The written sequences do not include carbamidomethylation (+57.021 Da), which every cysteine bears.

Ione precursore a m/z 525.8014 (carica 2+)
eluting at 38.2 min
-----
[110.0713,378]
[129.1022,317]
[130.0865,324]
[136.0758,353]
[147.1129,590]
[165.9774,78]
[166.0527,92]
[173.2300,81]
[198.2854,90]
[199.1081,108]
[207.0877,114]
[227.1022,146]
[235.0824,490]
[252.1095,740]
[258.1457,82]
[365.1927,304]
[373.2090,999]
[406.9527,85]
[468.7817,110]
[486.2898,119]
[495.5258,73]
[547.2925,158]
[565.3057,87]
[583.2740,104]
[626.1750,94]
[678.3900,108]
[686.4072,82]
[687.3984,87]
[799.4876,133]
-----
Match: NHLSILPEK, confident
Mods: none | Formula: C47H79N13O14 | Monoisotopic mass: 1049.5869 Da | Intensity explained: 81% | Bonds covered: 6 of 8 | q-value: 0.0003 | Protein match: Iron chaperone (PV946_11265, A0AAP3YEN2) | Observed mass: 1049.588 Da | Residues the ladder does not order: S4-I5, P7-E8
Peak labels:
373.2090,y3
252.1095,b2
147.1129,y1
235.0824,b2-17
110.0713,immonium H
130.0865,y1-17
129.1022,y1-18
365.1927,b3
547.2925,b5-18
227.1022,internal PE
799.4876,y7
486.2898,y4
468.7817,y8^2
199.1081,internal PE-28
678.3900,b6
565.3057,b5
686.4072,y6
258.1457,y2-18

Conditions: The sample was obtained from Bacillus amyloliquefaciens. Shotgun proteomic profiling of the secreted proteins of the biocontrol strain Bacillus amyloliquefaciens Ba168 to identify antimicrobial proteins active against apple blue mold (Penicillium expansum). A single culture supernatant protein sample was analysed; no comparative groups. The sample: strain: Ba168 (CGMCC 6462); material: culture supernatant proteins; medium: inorganic nitrogen medium (glucose, ammonium sulfate); time: 72 h; extract: ammonium sulfate precipitate, tryptic digest. Peptides were generated by digestion with trypsin. MS used: Q Exactive.